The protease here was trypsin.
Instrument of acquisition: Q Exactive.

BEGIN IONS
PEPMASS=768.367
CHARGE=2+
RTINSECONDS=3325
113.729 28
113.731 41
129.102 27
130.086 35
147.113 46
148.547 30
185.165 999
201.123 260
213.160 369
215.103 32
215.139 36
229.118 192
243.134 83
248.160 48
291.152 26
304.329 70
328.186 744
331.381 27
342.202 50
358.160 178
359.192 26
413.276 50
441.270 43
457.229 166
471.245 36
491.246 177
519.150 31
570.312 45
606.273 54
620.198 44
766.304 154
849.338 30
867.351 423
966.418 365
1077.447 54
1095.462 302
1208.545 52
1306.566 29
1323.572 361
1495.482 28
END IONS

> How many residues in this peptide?
The peptide has 13 residues.

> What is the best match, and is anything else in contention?
LVDLEVTC(cam)DNETK - confident, 99%

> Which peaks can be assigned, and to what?
185.165 → a2
328.186 → b3
867.351 → y7
213.160 → b2
966.418 → y8
1323.572 → y11
1095.462 → y9
201.123 → internal VT
229.118 → internal DL
358.160 → internal DLE
491.246 → y4
457.229 → internal VDLE
766.304 → y6
243.134 → internal LE
1077.447 → y9-H2O
606.273 → y5
1208.545 → y10
413.276 → a4
342.202 → internal LEV
248.160 → y2
147.113 → y1
570.312 → b5
441.270 → b4
215.139 → internal LE-CO
130.086 → y1-NH3
215.103 → internal VD
519.150 → internal C(cam)DNE
849.338 → y7-H2O
129.102 → y1-H2O
359.192 → y3-H2O

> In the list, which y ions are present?
y1, y2, y4, y5, y6, y7, y8, y9, y10 and y11.

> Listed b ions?
b2, b3, b4 and b5.

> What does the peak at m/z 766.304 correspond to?
The annotation at m/z 766.304 is y6, which stands for the last 6 residues (CDNETK), charge 1+.